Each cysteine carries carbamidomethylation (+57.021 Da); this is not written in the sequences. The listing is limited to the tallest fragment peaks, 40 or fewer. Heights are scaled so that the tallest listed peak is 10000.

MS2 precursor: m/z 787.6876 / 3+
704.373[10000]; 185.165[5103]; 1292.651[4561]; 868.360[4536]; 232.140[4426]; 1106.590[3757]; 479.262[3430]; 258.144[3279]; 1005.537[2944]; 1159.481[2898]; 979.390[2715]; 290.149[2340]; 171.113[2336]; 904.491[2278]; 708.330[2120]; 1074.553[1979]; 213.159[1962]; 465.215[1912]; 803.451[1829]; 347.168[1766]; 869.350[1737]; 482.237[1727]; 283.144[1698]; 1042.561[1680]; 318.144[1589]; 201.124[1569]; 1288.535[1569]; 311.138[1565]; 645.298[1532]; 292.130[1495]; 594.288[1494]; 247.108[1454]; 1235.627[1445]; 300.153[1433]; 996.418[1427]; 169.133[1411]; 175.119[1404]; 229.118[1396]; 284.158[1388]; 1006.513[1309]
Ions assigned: 479.262 = y4, 594.288 = y5, 708.330 = y6, 868.360 = y7, 996.418 = y8, 1159.481 = y9, 1288.535 = y10, 482.237 = b3, 645.298 = b4, 258.144 = y2-17, 979.390 = y8-17, 318.144 = b2-17, 465.215 = b3-17
Top candidate: K[+43.0058]YFYLDTVEYQCNDGFQK
ID confidence: high, 85%
Close rivals: none found
Elemental formula: C107H149N25O34S
From protein: Sushi, von Willebrand factor type A, EGF and pentraxin domain-containing protein 1 (DPMN_082738, A0A9D3Y9T2)
Residues: 2743-2760
Order not shown by the fragments: K1-F3, L5-V8, G15-K18

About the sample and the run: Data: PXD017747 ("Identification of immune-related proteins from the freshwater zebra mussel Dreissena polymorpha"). The sample originates from Dreissena polymorpha. The enzyme used for digestion was trypsin. MS instrument: Q Exactive HF.